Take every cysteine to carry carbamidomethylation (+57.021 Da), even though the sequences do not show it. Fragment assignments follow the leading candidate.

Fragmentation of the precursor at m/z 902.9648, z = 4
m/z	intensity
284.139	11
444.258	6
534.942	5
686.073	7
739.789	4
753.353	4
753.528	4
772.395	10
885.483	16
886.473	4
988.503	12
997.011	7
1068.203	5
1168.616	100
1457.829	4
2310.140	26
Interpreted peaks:
- 284.139: internal PW
- 444.258: y4
- 772.395: y7
- 885.483: y8
- 988.503: b18-NH3++
- 997.011: b18++
- 1168.616: y10
- 2310.140: b21-H2O
Leading candidate: GFTEIHESDLIIRPDPATYATIPWIEQAPTAR
Confidence: 60%
Next best: none of these (40%)
Neutral mass: 3607.830 Da

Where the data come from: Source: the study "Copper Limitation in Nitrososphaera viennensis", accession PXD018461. Sample source (organism): Nitrososphaera viennensis EN76. The sample: strain: EN76; material: cells; treatment: copper limitation (TETA chelator); time: 13 days; extract: TRIzol protein extract. Digestion of the proteins employed trypsin. Mass spectrometer: Q Exactive Plus. Fragments with a clear isotope pattern were recalculated as singly charged ions.